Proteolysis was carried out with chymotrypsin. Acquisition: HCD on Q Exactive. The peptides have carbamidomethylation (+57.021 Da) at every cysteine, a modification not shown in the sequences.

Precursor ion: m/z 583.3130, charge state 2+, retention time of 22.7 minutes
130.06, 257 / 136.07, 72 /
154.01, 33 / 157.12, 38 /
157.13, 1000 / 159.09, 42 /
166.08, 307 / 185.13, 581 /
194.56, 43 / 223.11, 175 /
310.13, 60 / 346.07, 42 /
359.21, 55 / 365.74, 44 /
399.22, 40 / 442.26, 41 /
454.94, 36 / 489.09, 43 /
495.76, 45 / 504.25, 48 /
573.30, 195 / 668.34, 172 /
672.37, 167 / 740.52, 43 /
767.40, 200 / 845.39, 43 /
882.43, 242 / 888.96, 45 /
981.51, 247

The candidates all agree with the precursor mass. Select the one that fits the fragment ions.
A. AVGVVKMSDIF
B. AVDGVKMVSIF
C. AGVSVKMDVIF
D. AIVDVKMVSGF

D.

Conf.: firm
Peak annotations: 157.13: a2+ | 166.08: y1+ | 185.13: b2+ | 223.11: y2+ | 310.13: y3+ | 399.22: b4+ | 442.26: int(VDVK) | 668.34: y6+ | 767.40: y7+ | 882.43: y8+ | 981.51: y9+